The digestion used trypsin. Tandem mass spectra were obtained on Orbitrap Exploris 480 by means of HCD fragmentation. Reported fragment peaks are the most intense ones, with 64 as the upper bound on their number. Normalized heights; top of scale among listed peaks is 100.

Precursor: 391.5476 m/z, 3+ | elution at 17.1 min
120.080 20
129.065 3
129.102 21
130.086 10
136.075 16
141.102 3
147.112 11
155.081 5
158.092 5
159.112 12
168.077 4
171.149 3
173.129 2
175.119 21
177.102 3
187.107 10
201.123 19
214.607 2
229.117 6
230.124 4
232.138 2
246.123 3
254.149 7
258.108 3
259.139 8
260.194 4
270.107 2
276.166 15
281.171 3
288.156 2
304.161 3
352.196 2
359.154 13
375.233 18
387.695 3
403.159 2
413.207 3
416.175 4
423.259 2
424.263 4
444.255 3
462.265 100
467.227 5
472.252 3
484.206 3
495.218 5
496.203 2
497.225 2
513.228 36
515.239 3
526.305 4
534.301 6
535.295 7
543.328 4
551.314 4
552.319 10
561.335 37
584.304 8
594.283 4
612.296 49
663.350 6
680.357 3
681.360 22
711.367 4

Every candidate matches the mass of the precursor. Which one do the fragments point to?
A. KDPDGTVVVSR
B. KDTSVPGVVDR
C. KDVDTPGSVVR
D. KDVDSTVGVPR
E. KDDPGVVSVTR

Option: E; peptide: KDDPGVVSVTR.

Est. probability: 0.99
Assigned peaks:
| m/z | ion |
|---|---|
| 155.081 | internal PG |
| 158.092 | y1-NH3 |
| 159.112 | internal VS-CO |
| 173.129 | internal VT-CO |
| 175.119 | y1 |
| 187.107 | internal VS |
| 201.123 | internal VT |
| 254.149 | internal PGV |
| 259.139 | y2-NH3 |
| 270.107 | internal DPG |
| 276.166 | y2 |
| 281.171 | y5^2 |
| 288.156 | internal SVT |
| 359.154 | b3 |
| 375.233 | y3 |
| 444.255 | y4-H2O |
| 462.265 | y4 |
| 495.218 | b5-H2O |
| 496.203 | b5-NH3 |
| 513.228 | b5 |
| 543.328 | y5-H2O |
| 561.335 | y5 |
| 584.304 | a6 |
| 594.283 | b6-H2O |
| 612.296 | b6 |
| 711.367 | b7 |